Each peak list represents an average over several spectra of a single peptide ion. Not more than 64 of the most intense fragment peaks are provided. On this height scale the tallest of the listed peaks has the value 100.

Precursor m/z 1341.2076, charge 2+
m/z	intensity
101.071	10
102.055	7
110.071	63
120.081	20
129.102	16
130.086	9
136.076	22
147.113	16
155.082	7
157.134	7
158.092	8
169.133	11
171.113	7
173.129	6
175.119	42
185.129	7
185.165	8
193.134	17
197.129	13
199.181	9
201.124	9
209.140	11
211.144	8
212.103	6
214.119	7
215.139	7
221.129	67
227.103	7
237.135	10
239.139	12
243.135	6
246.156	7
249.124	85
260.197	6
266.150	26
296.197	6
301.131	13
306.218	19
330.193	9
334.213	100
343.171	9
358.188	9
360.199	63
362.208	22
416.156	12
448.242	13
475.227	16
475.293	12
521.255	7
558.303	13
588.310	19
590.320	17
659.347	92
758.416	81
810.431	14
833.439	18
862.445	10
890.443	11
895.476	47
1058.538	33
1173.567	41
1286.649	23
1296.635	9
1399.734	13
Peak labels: a1 = 102.055 | imm(H) = 110.071 | imm(Y) = 136.076 | int(AL-CO) = 157.134 | y1-NH3 = 158.092 | int(VA) = 171.113 | int(LS-CO) = 173.129 | y1 = 175.119 | int(AL) = 185.129 | int(LS) = 201.124 | int(HV-CO) = 209.140 | int(PL) = 211.144 | int(HV) = 237.135 | y2 = 246.156 | int(YH) = 301.131 | y3-NH3 = 343.171 | y3 = 360.199 | int(DYH) = 416.156 | y4 = 475.227 | y5 = 588.310 | y6 = 659.347 | y7 = 758.416 | y8 = 895.476 | y9 = 1058.538 | y10 = 1173.567 | y11 = 1286.649 | y12 = 1399.734
Proposed peptides: {"ERLLLSEAC[Carbamidomethyl]PLILDYHVALDNAR": "99%"}
Monoisotopic mass: 2680.4007 Da
Intensity explained: 51%
Bond coverage: 12 of 22
From protein: Adenylosuccinate synthetase (purA, P0A7D4)
Order not fixed by the main ion series: E1-L11

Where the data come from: Source organism: Escherichia coli. The method of fragmentation was HCD.